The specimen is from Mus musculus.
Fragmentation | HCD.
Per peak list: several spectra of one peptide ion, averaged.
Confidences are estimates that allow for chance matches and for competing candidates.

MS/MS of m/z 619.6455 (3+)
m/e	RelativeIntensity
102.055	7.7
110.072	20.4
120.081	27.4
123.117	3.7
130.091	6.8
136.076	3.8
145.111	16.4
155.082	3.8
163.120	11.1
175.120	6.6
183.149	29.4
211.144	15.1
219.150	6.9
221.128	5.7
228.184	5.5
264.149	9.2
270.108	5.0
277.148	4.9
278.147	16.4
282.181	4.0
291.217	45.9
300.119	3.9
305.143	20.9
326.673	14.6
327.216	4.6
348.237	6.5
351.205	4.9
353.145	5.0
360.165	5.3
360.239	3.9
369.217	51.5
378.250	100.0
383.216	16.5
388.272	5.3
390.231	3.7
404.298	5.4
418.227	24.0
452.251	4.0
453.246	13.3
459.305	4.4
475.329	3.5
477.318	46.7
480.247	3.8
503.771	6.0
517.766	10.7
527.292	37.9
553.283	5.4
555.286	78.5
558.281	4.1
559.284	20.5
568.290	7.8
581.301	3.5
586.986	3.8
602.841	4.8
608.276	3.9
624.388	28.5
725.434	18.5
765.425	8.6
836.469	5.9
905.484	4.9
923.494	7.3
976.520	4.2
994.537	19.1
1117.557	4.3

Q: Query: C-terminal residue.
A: Lysine, written K.

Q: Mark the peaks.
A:
291.217 y1
378.250 y2
477.318 y3
624.388 y4
725.434 y5
305.143 b1
418.227 b2
555.286 b3
278.147 b3 2+
326.673 b4 2+
765.425 b5
383.216 b5 2+
836.469 b6
360.239 y2-H2O
459.305 y3-H2O
923.494 y7-H3PO4
994.537 y8-H3PO4
602.841 y10-H3PO4 2+
905.484 b7-H3PO4
453.246 b7-H3PO4 2+
517.766 b8-H3PO4 2+
568.290 b9-H3PO4 2+
608.276 b9-H2O 2+
277.148 a1
390.231 a2
527.292 a3
586.986 p-H3PO4 3+
183.149 internal-PL-CO
211.144 internal-PL
282.181 internal-PLA
102.055 Imm-E
110.072 Imm-H
120.081 Imm-F
145.111 intact tag

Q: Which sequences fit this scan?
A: (itraq4)-C(cam)LHPLAS(ph)ETFVSK(itraq4) (0.99)

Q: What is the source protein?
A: Four and a half LIM domains protein 1 (Fhl1, P97447), residues 71 to 83.

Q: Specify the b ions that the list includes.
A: b1, b2, b3, b4, b5 and b6.

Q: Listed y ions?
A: y1, y2, y3, y4 and y5.